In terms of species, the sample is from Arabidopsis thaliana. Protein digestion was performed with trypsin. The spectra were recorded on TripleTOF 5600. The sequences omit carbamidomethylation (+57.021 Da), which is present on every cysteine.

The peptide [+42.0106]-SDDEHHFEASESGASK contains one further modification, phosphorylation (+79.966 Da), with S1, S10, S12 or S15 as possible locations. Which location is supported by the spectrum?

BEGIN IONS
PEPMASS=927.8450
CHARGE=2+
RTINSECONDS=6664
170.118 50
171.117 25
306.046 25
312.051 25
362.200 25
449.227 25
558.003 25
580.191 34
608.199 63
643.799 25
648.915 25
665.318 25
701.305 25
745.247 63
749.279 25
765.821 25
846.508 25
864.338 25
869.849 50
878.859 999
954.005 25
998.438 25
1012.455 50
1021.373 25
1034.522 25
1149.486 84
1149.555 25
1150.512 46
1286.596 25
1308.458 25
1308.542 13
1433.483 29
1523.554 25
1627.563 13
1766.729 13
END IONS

There is a fit between y12^2 at 643.799, y7 at 665.318 and y10 at 1012.455 and S1, and none between y12^2 at 643.799, y7 at 665.318 and y10 at 1012.455 and S10. When tested against y5 at 449.227, y12^2 at 643.799 and y10 at 1012.455, the placement at S1 holds and the placement at S12 does not. Checked against y4 at 362.200, y5 at 449.227 and y10 at 1012.455: S1 fits, no fit for S15. The site of modification is S1; the peptide is [+42.0106]-S[+79.9663]DDEHHFEASESGASK.

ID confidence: 99%
Annotated peaks:
precursor-H3PO4^2 878.859
b5-H3PO4 608.199
b6-H3PO4 745.247
y10 1012.455
y4 362.200
y5 449.227
y12^2 643.799
y7 665.318
y14^2 765.821
b8-H3PO4 1021.373
y12 1286.596
b11-H3PO4 1308.458
b14-H3PO4 1523.554